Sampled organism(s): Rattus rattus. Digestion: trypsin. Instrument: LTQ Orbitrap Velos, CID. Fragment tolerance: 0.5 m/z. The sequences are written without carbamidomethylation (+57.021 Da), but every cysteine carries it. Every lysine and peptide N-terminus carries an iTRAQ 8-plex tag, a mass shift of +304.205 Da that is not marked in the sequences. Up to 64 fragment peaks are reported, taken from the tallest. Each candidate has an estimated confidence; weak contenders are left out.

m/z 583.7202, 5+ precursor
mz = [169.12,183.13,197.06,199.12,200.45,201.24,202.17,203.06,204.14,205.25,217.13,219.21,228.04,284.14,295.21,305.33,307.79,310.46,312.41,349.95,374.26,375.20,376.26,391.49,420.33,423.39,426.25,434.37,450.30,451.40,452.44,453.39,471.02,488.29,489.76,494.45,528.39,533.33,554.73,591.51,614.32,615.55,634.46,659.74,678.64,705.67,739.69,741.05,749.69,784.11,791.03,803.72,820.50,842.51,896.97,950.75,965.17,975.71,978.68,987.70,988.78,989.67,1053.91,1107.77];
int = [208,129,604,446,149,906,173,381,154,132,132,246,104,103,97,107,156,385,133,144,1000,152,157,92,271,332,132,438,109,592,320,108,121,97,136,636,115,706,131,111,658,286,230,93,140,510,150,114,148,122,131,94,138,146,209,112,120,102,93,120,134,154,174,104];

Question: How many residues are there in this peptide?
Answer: 20 residues.

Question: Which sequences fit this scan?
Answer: EVTDTQM[Oxidation]PLVAPVILPEM[Oxidation]YK (high)

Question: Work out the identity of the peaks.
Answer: 307.79 (y2++), 434.37 (b1), 451.40 (y1), 494.45 (y5++), 533.33 (b2), 614.32 (y2), 634.46 (b3), 705.67 (y9++), 741.05 (y10++), 842.51 (b13-H2O++), 978.68 (b6), 987.70 (y5)